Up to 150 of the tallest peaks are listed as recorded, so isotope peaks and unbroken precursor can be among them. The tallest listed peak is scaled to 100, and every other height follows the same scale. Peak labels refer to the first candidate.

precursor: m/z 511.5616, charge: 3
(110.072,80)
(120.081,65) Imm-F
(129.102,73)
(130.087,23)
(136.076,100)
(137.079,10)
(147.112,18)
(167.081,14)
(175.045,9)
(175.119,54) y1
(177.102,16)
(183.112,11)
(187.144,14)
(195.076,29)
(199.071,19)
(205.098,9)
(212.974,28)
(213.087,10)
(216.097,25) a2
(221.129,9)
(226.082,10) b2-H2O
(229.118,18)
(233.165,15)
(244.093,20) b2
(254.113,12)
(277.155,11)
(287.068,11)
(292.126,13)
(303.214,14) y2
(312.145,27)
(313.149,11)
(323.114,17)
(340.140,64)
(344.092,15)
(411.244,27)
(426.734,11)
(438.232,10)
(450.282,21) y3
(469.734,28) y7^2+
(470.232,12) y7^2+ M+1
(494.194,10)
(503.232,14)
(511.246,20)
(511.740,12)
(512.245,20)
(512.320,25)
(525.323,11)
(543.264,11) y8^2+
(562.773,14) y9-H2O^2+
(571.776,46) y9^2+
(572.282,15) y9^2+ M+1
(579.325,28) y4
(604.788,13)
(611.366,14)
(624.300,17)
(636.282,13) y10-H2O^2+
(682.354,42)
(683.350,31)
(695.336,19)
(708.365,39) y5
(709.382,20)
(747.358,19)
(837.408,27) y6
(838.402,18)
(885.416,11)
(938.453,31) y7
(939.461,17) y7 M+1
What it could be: {"NEM(ox)GFTEEEFKR": 0.99}
Modifications: oxidation on M3
Formula: C65H97N17O24S
Calculated monoisotopic mass: 1531.6613 Da
Share of listed intensity explained: 32%
Backbone bonds with an ion: 10 of 11
Source protein: Adenosine deaminase (ADA, P56658)
Protein positions: 313-324
Taxon: Bos taurus
Order not shown by the fragments: N1-E2

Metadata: The sample was obtained from Bos taurus. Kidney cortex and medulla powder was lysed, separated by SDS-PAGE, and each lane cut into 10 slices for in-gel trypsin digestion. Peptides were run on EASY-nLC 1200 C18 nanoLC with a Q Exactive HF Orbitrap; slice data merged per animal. Conditions of this sample: strain: German Holstein; material: kidney cortex and medulla; medium: total mixed ration, 15% crude protein. The proteins were cleaved with trypsin. Source instrument: Q Exactive HF.